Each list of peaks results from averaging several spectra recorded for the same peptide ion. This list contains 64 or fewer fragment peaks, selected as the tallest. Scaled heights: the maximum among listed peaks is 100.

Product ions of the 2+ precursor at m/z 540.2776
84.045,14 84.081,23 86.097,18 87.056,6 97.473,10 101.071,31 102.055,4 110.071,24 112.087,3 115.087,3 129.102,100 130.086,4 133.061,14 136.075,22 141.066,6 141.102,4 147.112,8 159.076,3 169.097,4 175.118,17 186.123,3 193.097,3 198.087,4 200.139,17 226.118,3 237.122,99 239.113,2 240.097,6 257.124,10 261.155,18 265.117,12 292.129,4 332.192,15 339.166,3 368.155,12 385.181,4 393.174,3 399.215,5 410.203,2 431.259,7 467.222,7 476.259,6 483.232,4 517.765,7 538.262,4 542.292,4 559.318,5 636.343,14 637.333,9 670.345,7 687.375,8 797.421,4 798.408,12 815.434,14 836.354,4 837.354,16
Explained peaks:
133.061	y1
261.155	y2
332.192	y3
431.259	y4
559.318	y5
687.375	y6
815.434	y7
265.117	b2
393.174	b3
542.292	y5-NH3
670.345	y6-NH3
798.408	y7-NH3
237.122	a2
385.181	int. QQQ
84.045	imm(Q-NH3)
84.081	imm(K-NH3)
87.056	imm(N)
101.071	imm(Q)
136.075	imm(Y)
First choice: TYQQQVAKN
Posterior probability: 0.99
Alternative assignments: none found
Molecular formula: C46H74N14O16
Theoretical neutral mass: 1078.5407 Da
Explained intensity: 47%
Protein match: Serine hydroxymethyltransferase (glyA, P0A825)
Residues: 286-294
Organism: Escherichia coli

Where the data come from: Sample: Escherichia coli. How were the ions fragmented? By HCD.